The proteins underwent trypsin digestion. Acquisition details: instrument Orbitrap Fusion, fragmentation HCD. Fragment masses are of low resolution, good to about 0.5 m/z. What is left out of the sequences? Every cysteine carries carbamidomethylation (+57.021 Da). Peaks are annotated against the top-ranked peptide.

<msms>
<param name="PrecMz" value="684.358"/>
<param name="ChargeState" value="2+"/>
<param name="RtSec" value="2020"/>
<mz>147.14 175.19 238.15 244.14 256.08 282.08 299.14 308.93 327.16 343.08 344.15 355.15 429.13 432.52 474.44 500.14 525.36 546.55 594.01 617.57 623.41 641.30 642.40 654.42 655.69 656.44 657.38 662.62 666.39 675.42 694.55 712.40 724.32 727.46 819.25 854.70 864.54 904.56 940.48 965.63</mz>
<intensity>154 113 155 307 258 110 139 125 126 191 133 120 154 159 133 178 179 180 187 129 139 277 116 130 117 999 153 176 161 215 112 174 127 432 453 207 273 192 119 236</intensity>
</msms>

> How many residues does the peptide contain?
Residues: 13.

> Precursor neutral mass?
1366.701 Da; that is (m/z − 1.00728) times 2.

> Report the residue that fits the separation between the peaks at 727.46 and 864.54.
Between the peaks lies a gap of 137.08, matching histidine (H), for which the residue mass is 137.06.

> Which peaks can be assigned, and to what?
* 175.19 = y1
* 238.15 = b3-H2O
* 256.08 = b3
* 623.41 = b6-H2O
* 641.30 = b6
* 642.40 = b6 isotope
* 656.44 = y6
* 657.38 = y6 isotope
* 675.42 = prec-H2O++
* 712.40 = b7
* 727.46 = y7
* 864.54 = y8
* 965.63 = y9

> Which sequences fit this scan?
{"PSAFTHAPSPSLR": 0.99}